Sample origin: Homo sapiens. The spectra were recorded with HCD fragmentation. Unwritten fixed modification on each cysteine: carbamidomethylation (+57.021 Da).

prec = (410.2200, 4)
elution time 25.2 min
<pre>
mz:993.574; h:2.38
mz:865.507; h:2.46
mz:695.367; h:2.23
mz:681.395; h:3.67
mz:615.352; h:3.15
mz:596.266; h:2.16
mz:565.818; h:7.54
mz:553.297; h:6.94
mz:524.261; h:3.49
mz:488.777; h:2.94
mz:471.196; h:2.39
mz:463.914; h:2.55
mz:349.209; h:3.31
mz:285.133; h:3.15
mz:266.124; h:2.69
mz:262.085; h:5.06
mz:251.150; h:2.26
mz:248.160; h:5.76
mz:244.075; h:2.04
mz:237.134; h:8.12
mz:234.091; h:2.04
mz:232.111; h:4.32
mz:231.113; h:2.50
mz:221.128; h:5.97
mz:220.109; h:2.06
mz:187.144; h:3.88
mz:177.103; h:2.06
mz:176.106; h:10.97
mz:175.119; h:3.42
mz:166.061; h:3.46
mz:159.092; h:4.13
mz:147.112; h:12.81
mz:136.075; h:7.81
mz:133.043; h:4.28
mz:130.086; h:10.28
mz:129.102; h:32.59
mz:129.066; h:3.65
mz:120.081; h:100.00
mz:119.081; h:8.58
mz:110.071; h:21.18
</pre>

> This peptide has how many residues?
The peptide is 14 residues long.

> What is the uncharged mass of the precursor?
Subtract 1.00728 from the m/z and multiply the result by 4: 1636.851 Da.

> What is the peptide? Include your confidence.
{"FTCVHQALKGFTTK": "90%"}

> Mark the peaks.
147.112	y1
248.160	y2
349.209	y3
553.297	y5
681.395	y6
865.507	y8
993.574	y9
565.818	y10²⁺
615.352	y11²⁺
695.367	y12²⁺
463.914	y12³⁺
129.102	y1-H2O
130.086	y1-NH3
488.777	y9-NH3²⁺
231.113	b2-H2O
221.128	a2
234.091	internal TC-CO
237.134	internal VH
244.075	internal TC-H2O
262.085	internal TC
266.124	internal HQ
110.071	immonium H
120.081	immonium F
133.043	immonium C(cam)